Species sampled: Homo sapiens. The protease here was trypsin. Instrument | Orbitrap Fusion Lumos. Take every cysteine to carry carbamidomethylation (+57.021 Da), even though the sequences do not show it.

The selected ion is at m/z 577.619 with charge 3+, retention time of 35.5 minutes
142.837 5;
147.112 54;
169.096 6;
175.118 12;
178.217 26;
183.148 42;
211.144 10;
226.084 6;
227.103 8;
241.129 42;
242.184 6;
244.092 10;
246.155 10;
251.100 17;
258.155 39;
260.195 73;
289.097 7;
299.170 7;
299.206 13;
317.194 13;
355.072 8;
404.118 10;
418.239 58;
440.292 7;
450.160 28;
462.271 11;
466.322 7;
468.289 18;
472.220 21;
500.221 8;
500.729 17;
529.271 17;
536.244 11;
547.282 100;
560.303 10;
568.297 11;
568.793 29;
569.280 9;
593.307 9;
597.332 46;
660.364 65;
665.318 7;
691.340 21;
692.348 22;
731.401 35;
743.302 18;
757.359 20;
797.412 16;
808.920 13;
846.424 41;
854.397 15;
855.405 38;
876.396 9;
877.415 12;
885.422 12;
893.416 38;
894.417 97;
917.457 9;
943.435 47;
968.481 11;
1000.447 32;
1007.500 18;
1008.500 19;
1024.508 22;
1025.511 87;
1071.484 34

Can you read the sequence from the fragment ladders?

Precursor: m/z 577.619; charge: 3+; neutral mass: 1729.835 Da.

The y ladder begins at 19.018 (water plus a proton) and is read from the C-terminus:
y1 175.118: +156.100 = R
y2 246.155: +71.037 = A
y3 317.194: +71.039 = A
y4 418.239: +101.045 = T
y5 547.282: +129.043 = E
y6 660.364: +113.082 = L/I
y7 731.401: +71.037 = A
y8 846.424: +115.023 = D
What remains between the final y ion and the whole peptide (MH+)? 884.42 = an unread stretch

Reading the b ions from the N-terminus, with a proton (1.007) as the start:
b2 258.155: +257.148 = possibly E + K, or R + T
b4 468.289: +210.134 = possibly L/I + P
b5 597.332: +129.043 = E
b6 757.359: +160.027 = C(+57.02)
b7 885.422: +128.063 = Q
b8 1000.447: +115.025 = D
b9 1071.484: +71.037 = A

These singly charged ions give only part of the sequence: <gap 257.148><gap 210.134>ECQDALETAAR. Leu and Ile weigh the same, so both are written L.

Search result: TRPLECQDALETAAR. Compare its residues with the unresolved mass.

257.148 Da is TR, whose residues add up to 257.149.
210.134 Da is PL, whose residues add up to 210.137.
Peptide mass: 1729.842 Da (calculated).

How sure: very strong, 99%
Ions assigned:
y1 175.118
b2-17 241.129
y2 246.155
b2 258.155
b5^2 299.170
y3 317.194
int CQD 404.118
y4 418.239
a4 440.292
b4 468.289
b8^2 500.729
y5-18 529.271
b9^2 536.244
y5 547.282
b5 597.332
y6 660.364
y7 731.401
int PLECQD 743.302
b6 757.359
y8 846.424
b7 885.422
b8 1000.447
b9 1071.484
Probable co-eluting peptide: KGLYMANDLK, 2+, precursor 576.81. Ions: y1 147.112, y2 260.195, b3 299.206, b4 462.271, y5 560.303, b5 593.307, y6 691.340, b8 893.416, y9 1024.508